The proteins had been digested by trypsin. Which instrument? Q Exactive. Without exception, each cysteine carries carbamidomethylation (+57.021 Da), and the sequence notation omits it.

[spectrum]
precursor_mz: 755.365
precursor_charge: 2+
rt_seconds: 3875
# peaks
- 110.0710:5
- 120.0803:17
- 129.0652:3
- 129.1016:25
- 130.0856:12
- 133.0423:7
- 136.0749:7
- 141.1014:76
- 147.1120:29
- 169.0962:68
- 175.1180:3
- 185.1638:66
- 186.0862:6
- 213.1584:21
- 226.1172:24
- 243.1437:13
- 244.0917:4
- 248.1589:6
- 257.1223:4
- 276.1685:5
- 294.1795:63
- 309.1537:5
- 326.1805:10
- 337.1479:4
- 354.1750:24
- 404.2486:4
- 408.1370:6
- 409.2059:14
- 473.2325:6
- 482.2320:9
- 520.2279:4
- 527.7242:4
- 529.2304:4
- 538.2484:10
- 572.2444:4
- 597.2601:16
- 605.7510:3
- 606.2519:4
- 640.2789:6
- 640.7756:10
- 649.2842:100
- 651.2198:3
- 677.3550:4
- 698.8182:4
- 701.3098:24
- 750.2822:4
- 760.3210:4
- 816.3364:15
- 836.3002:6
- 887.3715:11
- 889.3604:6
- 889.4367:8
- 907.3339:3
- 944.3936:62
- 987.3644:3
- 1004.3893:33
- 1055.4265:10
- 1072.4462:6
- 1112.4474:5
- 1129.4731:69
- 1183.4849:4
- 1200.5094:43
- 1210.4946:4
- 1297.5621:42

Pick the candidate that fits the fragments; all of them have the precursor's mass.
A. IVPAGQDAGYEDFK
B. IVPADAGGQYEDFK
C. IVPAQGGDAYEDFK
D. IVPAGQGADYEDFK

IVPAGQGADYEDFK, candidate D.

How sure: confident
Peak annotations:
- 120.08: imm. F
- 129.07: int AG
- 129.10: y1-H2O
- 130.09: y1-NH3
- 136.07: imm. Y
- 141.10: int PA-CO
- 147.11: y1
- 169.10: int PA
- 185.16: a2
- 186.09: int GQ
- 213.16: b2
- 226.12: int PAG
- 244.09: int GAD
- 257.12: int AGQ
- 276.17: y2-H2O
- 294.18: y2
- 354.18: int PAGQ
- 408.14: int DYE
- 409.21: y3
- 482.23: int PAGQGA
- 527.72: y9-H2O^2
- 538.25: y4
- 640.28: y12-H2O^2
- 640.78: y12-NH3^2
- 649.28: y12^2
- 677.36: b8-NH3
- 698.82: y13^2
- 701.31: y5
- 816.34: y6
- 887.37: y7
- 944.39: y8
- 1055.43: y9-NH3
- 1072.45: y9
- 1112.45: y10-NH3
- 1129.47: y10
- 1183.48: y11-NH3
- 1200.51: y11
- 1297.56: y12